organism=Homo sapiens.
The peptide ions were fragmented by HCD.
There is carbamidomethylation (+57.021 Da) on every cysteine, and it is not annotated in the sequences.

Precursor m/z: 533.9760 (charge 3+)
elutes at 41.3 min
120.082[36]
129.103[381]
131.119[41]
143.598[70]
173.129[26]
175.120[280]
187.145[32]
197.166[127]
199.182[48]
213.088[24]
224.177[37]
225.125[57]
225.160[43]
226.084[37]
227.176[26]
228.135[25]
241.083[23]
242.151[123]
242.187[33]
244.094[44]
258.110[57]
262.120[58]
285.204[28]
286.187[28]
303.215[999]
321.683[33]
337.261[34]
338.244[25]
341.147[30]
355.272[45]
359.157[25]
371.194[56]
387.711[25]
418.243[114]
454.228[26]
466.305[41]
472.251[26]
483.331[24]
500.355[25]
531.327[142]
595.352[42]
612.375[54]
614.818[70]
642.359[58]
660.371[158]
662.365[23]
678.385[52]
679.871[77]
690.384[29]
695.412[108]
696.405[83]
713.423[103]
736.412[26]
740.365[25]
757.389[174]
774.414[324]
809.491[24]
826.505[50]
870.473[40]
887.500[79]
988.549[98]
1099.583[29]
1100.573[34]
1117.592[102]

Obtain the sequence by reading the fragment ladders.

The precursor at m/z 533.9760 with charge 3+ has a neutral mass of 1598.906 Da.

y series, read from the C-terminus, starting from water plus a proton (19.018):
y1 175.120: +156.102 = R
y2 303.215: +128.095 = K
y3 418.243: +115.028 = D
y4 531.327: +113.084 = L/I
y5 660.371: +129.044 = E
y6 774.414: +114.043 = N
y7 887.500: +113.086 = L/I
y8 988.549: +101.049 = T
y9 1117.592: +129.043 = E
Gap between the last y ion and the whole peptide (MH+): 482.32 = a gap that this step does not resolve

b ions: N-terminus first, starting mass one proton (1.007):
b2 242.187: +241.180 = a gap that may be K + L/I (this step gives no order)
b3 355.272: +113.085 = L/I
b4 483.331: +128.059 = Q
b5 612.375: +129.044 = E
b6 713.423: +101.048 = T
b7 826.505: +113.082 = L/I

Reading, N- to C-terminus: [241.180]LQETLNELDKR (unresolved stretches are given as masses). L is written for L/I.

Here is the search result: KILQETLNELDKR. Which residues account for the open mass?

241.180 Da is KI, whose residues add up to 241.179.
Its calculated mass is 1598.899 Da, and the precursor gives 1598.906.

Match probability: 99%
Peak assignments: 143.60 [y2-NH3++], 175.12 [y1], 199.18 [int. IL-CO], 224.18 [b2-H2O], 225.16 [b2-NH3], 226.08 [int. NE-H2O], 227.18 [int. IL], 228.14 [int. LN], 242.15 [int. LQ], 242.19 [b2], 244.09 [int. NE], 258.11 [int. QE], 285.20 [y2-H2O], 286.19 [y2-NH3], 303.22 [y2], 321.68 [y5-H2O++], 337.26 [b3-H2O], 338.24 [b3-NH3], 341.15 [int. QET-H2O], 355.27 [b3], 359.16 [int. QET], 371.19 [int. LQE], 387.71 [y6++], 418.24 [y3], 466.31 [b4-NH3], 483.33 [b4], 531.33 [y4], 595.35 [b5-NH3], 612.38 [b5], 614.82 [y10-NH3++], 642.36 [y5-H2O], 660.37 [y5], 679.87 [y11++], 695.41 [b6-H2O], 713.42 [b6], 736.41 [y12++], 757.39 [y6-NH3], 774.41 [y6], 826.51 [b7], 870.47 [y7-NH3], 887.50 [y7], 988.55 [y8], 1099.58 [y9-H2O], 1100.57 [y9-NH3], 1117.59 [y9]